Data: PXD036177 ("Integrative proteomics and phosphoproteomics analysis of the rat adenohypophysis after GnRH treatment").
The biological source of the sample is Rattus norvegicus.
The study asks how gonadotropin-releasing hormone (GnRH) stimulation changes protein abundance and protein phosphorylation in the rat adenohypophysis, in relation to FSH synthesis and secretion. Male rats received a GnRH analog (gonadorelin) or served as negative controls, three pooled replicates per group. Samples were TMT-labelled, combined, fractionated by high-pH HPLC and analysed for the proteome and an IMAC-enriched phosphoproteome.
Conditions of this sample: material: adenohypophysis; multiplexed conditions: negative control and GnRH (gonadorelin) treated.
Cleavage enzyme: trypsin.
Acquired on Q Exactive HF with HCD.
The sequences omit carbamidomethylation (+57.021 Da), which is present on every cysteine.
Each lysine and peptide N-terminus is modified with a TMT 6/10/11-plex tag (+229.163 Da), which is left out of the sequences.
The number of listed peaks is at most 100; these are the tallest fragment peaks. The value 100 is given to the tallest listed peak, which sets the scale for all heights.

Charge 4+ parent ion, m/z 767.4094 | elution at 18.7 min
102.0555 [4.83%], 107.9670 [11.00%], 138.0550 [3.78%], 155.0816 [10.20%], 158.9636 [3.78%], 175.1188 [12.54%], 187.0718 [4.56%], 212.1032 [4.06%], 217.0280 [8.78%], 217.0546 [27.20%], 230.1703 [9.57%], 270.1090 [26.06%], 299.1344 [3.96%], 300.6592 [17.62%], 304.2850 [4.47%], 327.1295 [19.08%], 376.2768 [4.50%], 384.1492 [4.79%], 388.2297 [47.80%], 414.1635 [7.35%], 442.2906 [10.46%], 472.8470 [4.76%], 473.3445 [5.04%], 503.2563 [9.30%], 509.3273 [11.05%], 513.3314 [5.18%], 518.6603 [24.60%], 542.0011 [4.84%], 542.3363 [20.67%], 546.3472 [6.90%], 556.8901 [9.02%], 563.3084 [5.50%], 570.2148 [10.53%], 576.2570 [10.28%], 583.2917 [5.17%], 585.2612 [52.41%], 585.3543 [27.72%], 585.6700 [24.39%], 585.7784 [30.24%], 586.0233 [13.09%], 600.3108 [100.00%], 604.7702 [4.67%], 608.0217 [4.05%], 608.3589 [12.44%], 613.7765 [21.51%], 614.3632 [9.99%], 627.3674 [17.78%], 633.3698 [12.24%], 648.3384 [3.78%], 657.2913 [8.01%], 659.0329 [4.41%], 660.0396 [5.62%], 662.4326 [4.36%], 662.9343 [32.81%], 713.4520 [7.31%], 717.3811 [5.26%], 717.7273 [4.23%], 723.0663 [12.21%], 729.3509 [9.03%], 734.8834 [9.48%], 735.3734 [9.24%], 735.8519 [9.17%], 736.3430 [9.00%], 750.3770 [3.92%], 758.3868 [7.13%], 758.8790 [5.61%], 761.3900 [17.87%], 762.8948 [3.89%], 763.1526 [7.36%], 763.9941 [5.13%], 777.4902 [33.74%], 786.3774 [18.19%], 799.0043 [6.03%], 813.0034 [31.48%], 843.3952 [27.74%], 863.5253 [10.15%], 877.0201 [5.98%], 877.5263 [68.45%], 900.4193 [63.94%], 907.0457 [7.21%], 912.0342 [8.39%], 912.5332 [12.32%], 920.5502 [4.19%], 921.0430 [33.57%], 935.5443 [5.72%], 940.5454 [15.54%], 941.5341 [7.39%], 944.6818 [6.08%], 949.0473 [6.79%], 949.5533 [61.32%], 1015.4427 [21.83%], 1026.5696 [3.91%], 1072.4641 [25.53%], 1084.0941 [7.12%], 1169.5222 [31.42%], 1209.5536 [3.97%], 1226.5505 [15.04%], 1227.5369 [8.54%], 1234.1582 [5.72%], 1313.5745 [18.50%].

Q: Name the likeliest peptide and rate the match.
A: KKPAPDTQAESGPGDGGGEPDGGVR [0.99]

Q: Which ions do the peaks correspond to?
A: 175.1188: y1 | 388.2297: y4 | 503.2563: y5 | 600.3108: y6 | 300.6592: y6++ | 729.3509: y7 | 786.3774: y8 | 843.3952: y9 | 900.4193: y10 | 1015.4427: y11 | 1072.4641: y12 | 1169.5222: y13 | 585.2612: y13++ | 1226.5505: y14 | 613.7765: y14++ | 1313.5745: y15 | 657.2913: y15++ | 944.6818: b2 | 472.8470: b2++ | 556.8901: b4++ | 662.9343: b6++ | 442.2906: b6+++ | 713.4520: b7++ | 777.4902: b8++ | 518.6603: b8+++ | 813.0034: b9++ | 542.3363: b9+++ | 877.5263: b10++ | 585.3543: b10+++ | 921.0430: b11++ | 614.3632: b11+++ | 949.5533: b12++ | 633.3698: b12+++ | 1084.0941: b15++ | 723.0663: b15+++ | 1234.1582: b19++ | 583.2917: y6-NH3 | 576.2570: y13-H2O++ | 604.7702: y14-H2O++ | 912.0342: b11-H2O++ | 912.5332: b11-NH3++ | 940.5454: b12-H2O++ | 762.8948: precursor-H2O++++ | 763.1526: precursor-NH3++++ | 155.0816: int. GP | 187.0718: int. GE | 212.1032: int. GPG | 270.1090: int. PGD | 299.1344: int. SGPG | 327.1295: int. GPGD | 384.1492: int. PGDGG | 102.0555: Imm-E | 230.1703: cleaved tag | 473.3445: b2++ 13C

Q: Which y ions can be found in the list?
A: y1, y4, y5, y6, y7, y8, y9, y10, y11, y12, y13, y14 and y15.

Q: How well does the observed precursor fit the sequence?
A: theoretical_mz=767.4069; error=+3.2 ppm.